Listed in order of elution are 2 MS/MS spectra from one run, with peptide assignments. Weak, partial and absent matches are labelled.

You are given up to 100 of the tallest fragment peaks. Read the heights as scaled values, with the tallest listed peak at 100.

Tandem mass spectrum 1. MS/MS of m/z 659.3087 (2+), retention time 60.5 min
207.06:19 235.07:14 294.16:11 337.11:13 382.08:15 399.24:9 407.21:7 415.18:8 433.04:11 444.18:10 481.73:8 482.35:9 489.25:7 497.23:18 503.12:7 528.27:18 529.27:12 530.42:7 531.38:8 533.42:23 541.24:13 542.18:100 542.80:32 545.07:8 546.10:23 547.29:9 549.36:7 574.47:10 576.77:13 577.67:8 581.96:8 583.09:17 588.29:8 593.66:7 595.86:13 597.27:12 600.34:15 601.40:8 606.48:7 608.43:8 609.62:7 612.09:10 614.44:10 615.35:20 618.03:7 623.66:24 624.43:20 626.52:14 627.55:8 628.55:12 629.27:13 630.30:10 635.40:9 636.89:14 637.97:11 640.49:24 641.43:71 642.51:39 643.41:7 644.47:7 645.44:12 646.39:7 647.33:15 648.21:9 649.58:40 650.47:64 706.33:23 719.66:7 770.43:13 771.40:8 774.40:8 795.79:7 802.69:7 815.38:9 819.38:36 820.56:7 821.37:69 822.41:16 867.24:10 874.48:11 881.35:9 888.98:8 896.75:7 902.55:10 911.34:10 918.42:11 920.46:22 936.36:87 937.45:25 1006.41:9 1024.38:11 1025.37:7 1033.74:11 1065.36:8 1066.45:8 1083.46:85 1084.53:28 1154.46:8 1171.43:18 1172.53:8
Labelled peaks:
mz,ion
294.16,y2 +FK
407.21,y3 +I
706.33,y6 +GNQ
821.37,y7 +N[Deamidated]
936.36,y8 +D
1083.46,y9 +F
542.18,y9^2+
235.07,b2 +AY
382.08,b3 +F
497.23,b4 +D
612.09,b5 +N[Deamidated]
911.34,b8 +GNQ
1024.38,b9 +I
1171.43,b10 +F
918.42,y8-H2O
1065.36,y9-H2O
1066.45,y9-NH3
1006.41,b9-H2O
1154.46,b10-NH3
207.06,a2
650.47,prec-H2O^2+
822.41,y7 isotope
937.45,y8 isotope
1025.37,b9 isotope
1084.53,y9 isotope
1172.53,b10 isotope
Proposed sequence: AYFDN[Deamidated]GNQIFK (prob. 98%)
PTMs: deamidation on N5
Theoretical neutral mass: 1316.6037 Da

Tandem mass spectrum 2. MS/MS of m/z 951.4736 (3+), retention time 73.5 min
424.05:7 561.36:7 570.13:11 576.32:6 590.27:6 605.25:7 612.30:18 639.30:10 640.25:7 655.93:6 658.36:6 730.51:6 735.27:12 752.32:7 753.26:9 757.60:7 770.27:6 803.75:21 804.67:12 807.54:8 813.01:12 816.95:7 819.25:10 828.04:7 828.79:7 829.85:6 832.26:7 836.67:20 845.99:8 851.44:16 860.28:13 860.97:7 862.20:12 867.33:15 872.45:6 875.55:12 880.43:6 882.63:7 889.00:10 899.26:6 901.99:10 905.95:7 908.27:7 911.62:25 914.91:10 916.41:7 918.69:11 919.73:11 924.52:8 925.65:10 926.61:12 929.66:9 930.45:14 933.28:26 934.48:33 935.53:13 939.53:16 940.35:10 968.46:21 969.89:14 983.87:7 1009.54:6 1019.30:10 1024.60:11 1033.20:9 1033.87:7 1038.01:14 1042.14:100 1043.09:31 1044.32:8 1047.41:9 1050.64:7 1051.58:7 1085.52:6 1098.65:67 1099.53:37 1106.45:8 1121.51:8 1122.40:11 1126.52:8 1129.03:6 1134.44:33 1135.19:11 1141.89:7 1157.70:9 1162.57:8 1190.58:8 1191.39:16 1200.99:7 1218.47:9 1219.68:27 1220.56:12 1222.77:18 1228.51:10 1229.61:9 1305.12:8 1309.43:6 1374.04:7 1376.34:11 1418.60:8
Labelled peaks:
mz,ion
639.30,y5
880.43,y7 +QI
1050.64,y9 +GL
1121.51,y10 +A
1222.77,y11 +T
860.97,y16^2+
911.62,y17^2+ +T
968.46,y18^2+ +N
1042.14,y19^2+ +F
1098.65,y20^2+ +L
1134.44,y21^2+ +A
1191.39,y22^2+ +N
1219.68,y23^2+ +G
875.55,y25^3+ +DA
770.27,b8
1418.60,b14
901.99,b18^2+
930.45,b19^2+ +G
735.27,y6-NH3
753.26,b8-NH3
1228.51,b12-H2O
1229.61,b12-H2O isotope
Proposed sequence: LDDAGNALFNTNN[Deamidated]GIVTAGLQIEHPEK (prob. 75%); else LDDAGNALFNTN[Deamidated]NGIVTAGLQIEHPEK (prob. 15%)
The peaks do not settle the modification site.

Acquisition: The digestion used trypsin. Spectra were acquired by CID fragmentation; the instrument was LTQ Orbitrap Velos. The fragment scans are low resolution (about ±0.5 m/z).